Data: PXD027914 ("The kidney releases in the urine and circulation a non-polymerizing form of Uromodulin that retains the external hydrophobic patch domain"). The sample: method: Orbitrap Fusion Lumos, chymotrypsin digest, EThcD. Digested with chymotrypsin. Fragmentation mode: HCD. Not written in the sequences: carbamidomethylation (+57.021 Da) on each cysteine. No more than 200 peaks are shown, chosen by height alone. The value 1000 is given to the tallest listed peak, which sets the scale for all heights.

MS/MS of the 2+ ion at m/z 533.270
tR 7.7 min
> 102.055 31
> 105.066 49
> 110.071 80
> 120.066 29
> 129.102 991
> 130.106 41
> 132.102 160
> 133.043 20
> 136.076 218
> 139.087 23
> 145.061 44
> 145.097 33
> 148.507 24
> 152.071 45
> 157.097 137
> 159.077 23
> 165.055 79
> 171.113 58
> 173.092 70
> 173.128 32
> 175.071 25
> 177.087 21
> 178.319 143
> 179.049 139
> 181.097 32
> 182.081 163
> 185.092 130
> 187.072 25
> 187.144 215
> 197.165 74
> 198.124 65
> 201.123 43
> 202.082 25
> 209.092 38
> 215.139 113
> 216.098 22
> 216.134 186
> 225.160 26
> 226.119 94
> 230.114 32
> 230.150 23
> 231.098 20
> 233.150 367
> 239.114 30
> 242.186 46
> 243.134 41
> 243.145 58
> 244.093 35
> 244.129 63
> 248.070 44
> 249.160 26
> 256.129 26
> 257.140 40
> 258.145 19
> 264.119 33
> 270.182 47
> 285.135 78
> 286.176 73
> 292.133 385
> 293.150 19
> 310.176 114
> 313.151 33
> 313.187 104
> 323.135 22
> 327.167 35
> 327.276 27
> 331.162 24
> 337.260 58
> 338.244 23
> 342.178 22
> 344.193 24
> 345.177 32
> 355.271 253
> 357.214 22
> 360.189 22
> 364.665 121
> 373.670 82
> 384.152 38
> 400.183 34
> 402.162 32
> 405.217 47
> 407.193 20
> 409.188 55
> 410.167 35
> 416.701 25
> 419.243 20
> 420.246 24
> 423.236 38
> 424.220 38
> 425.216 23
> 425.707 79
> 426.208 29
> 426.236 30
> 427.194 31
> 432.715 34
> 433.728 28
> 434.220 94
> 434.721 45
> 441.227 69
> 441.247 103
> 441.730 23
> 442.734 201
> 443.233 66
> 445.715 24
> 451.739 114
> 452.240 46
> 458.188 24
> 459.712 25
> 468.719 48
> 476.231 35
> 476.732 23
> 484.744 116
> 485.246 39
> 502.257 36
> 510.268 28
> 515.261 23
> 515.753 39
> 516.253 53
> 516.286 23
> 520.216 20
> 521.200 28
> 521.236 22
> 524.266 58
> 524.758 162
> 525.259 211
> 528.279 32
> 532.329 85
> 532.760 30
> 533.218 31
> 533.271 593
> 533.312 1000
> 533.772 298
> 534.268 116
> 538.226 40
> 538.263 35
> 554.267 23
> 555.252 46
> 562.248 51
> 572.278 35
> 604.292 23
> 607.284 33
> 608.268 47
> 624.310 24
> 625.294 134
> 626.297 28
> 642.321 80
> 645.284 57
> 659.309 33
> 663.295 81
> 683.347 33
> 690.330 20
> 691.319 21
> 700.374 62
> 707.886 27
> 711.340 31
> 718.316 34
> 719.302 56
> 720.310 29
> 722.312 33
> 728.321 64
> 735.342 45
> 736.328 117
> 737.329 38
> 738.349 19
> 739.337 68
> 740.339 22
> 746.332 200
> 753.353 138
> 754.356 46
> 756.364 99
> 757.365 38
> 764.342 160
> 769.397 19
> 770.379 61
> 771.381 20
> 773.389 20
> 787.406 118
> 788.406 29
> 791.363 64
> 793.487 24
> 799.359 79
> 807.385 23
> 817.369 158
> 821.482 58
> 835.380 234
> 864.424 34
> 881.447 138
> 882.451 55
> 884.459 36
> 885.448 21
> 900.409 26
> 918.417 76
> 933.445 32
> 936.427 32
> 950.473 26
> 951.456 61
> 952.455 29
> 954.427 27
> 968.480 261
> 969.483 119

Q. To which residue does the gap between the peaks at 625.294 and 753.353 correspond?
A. Measured gap 128.059 versus residue mass 128.059: a match to glutamine (Q).

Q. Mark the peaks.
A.
182.08	y1 +Y
310.18	y2 +K
424.22	y3 +N
538.26	y4 +N
625.29	y5 +S
313.15	y5^2+
753.35	y6 +Q
881.45	y7 +K
441.23	y7^2+
968.48	y8 +S
484.74	y8^2+
185.09	b2 +PS
313.19	b3 +K
441.25	b4 +Q
528.28	b5 +S
642.32	b6 +N
756.36	b7 +N
884.46	b8 +K
442.73	b8^2+
293.15	y2-17
407.19	y3-17
521.24	y4-17
607.28	y5-18
608.27	y5-17
735.34	y6-18
736.33	y6-17
864.42	y7-17
432.72	y7-17^2+
950.47	y8-18
951.46	y8-17
476.23	y8-17^2+
423.24	b4-18
510.27	b5-18
256.13	b5-17^2+
624.31	b6-18
738.35	b7-18
739.34	b7-17
433.73	b8-18^2+
434.22	b8-17^2+
157.10	a2
524.27	precursor-18^2+
524.76	precursor-17^2+
533.27	precursor^2+
344.19	int(SKQ)
136.08	immonium Y
434.72	b8-17^2+ 13C
441.73	y7^2+ 13C
443.23	b8^2+ 13C
476.73	y8-17^2+ 13C
485.25	y8^2+ 13C
525.26	precursor-17^2+ 13C
533.77	precursor^2+ 13C
626.30	y5 13C
737.33	y6-17 13C
740.34	b7-17 13C
754.36	y6 13C
757.37	b7 13C
882.45	y7 13C
952.46	y8-17 13C
969.48	y8 13C

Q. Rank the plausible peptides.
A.
1. PSKQSNNKY - 0.99

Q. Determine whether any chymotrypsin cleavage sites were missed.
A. Zero.

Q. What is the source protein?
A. Immunoglobulin lambda-1 light chain (P0DOX8), residues 168 to 176 (other genes whose proteins hold it: 7).

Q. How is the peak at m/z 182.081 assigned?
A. That peak, m/z 182.081, is y1: the last residue (Y), charge 1+.